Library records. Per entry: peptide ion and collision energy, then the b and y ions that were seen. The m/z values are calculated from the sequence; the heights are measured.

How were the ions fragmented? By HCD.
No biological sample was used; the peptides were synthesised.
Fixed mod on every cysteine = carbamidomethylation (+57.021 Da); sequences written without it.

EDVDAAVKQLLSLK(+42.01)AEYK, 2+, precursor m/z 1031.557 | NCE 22
147.11/4.0 [y1]
310.18/38.0 [y2]
439.22/9.0 [y3]
459.17/5.0 [b4]
510.26/28.0 [y4]
601.25/29.0 [b6]
680.36/28.0 [y5]
700.31/44.0 [b7]
793.45/9.0 [y6]
802.47/72.0 [y14^2]
828.41/6.0 [b8]
859.99/22.0 [y15^2]
876.97/22.0 [b16^2]
880.48/54.0 [y7]
909.52/100.0 [y16^2]
956.47/9.0 [b9]
958.50/10.0 [b17^2]
967.04/7.0 [y17^2]
993.56/30.0 [y8]
1069.55/29.0 [b10]
1106.65/28.0 [y9]
1182.64/28.0 [b11]
1234.70/46.0 [y10]
1362.80/47.0 [y11]
1382.75/16.0 [b13]
1461.87/10.0 [y12]
1532.90/17.0 [y13]
1552.86/10.0 [b14]
1752.94/9.0 [b16]

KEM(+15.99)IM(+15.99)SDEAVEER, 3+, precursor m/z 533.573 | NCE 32
175.12/19.0 [y1]
258.14/3.0 [b2]
259.64/1.0 [b4^2]
266.64/10.0 [y4^2]
302.16/2.0 [y5^2]
304.16/42.0 [y2]
333.15/20.0 [b5^2]
376.67/3.0 [b6^2]
405.18/12.0 [b3]
433.20/99.0 [y3]
498.70/3.0 [b8^2]
518.26/56.0 [b4]
532.27/100.0 [y4]
603.31/85.0 [y5]
665.30/22.0 [b5]
732.35/47.0 [y6]
752.33/8.0 [b6]
847.38/10.0 [y7]
867.36/22.0 [b7]
934.41/20.0 [y8]
996.40/20.0 [b8]
1067.44/14.0 [b9]

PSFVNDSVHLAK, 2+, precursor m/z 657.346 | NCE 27
147.11/15.0 [y1]
185.09/39.0 [b2]
218.15/25.0 [y2]
331.23/19.0 [y3]
332.16/38.0 [b3]
431.23/20.0 [b4]
468.29/24.0 [y4]
491.77/8.0 [y9^2]
492.23/31.0 [b9^2]
545.27/5.0 [b5]
548.77/18.0 [b10^2]
565.30/33.0 [y10^2]
567.36/6.0 [y5]
584.29/24.0 [b11^2]
608.82/34.0 [y11^2]
654.39/24.0 [y6]
660.30/14.0 [b6]
747.33/2.0 [b7]
769.42/23.0 [y7]
846.40/4.0 [b8]
883.46/100.0 [y8]
982.53/56.0 [y9]
983.46/20.0 [b9]
1096.54/16.0 [b10]
1129.60/48.0 [y10]
1167.58/10.0 [b11]
1216.63/44.0 [y11]

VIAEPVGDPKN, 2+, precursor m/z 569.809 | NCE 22
133.06/2.0 [y1]
213.16/61.0 [b2]
284.20/23.0 [b3]
358.21/44.0 [y3]
363.69/14.0 [y7^2]
413.24/47.0 [b4]
428.21/1.0 [y8^2]
463.73/10.0 [y9^2]
473.24/2.0 [y4]
503.78/2.0 [b10^2]
510.29/1.0 [b5]
520.27/7.0 [y10^2]
530.26/8.0 [y5]
609.36/4.0 [b6]
629.33/2.0 [y6]
666.38/1.0 [b7]
726.38/97.0 [y7]
781.41/24.0 [b8]
855.42/18.0 [y8]
926.46/100.0 [y9]
1006.56/2.0 [b10]
1039.54/3.0 [y10]

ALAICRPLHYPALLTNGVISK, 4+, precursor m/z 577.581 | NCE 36
147.11/37.0 [y1]
185.13/38.0 [b2]
234.14/46.0 [y2]
256.17/19.0 [b3]
347.23/43.0 [y3]
503.32/40.0 [y5]
516.79/49.0 [b9^2]
598.32/66.0 [b10^2]
617.36/42.0 [y6]
646.85/35.0 [b11^2]
682.37/100.0 [b12^2]
685.38/10.0 [b6]
718.41/31.0 [y7]
738.91/41.0 [b13^2]
831.49/11.0 [y8]
895.52/10.0 [b8]
1032.58/14.0 [b9]
1195.64/24.0 [b10]